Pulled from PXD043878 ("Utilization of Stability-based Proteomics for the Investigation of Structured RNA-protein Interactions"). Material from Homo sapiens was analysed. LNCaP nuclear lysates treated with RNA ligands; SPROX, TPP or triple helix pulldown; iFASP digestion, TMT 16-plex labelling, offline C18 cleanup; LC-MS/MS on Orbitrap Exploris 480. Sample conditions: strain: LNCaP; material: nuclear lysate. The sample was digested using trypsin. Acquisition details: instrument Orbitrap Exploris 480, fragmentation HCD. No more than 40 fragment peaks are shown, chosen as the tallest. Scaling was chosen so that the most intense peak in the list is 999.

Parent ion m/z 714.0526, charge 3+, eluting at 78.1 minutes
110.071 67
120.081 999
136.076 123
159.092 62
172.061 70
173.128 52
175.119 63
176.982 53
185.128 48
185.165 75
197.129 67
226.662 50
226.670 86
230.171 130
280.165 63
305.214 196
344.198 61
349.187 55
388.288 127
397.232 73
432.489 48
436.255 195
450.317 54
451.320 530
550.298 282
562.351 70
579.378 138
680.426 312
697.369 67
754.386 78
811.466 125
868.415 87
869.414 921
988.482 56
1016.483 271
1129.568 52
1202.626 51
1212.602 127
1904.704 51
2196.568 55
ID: (tmtpro)-MNFGDFLTVMTQK(tmtpro)
Probability correct: 0.99
Explained intensity: 74% | Bond coverage: 11 of 12 | From protein: Centrin-2 (CETN2, P41208) | Order not fixed by the main ion series: T8-V9
Fragment assignments: 120.081 is immonium F, 305.214 is whole tag, 397.232 is y4-H2O(2+), 436.255 is b1, 451.320 is y1, 550.298 is b2, 562.351 is y2-NH3, 579.378 is y2, 680.426 is y3, 697.369 is b3, 754.386 is b4, 811.466 is y4, 869.414 is b5, 988.482 is a6, 1016.483 is b6, 1129.568 is b7, 1212.602 is b8-H2O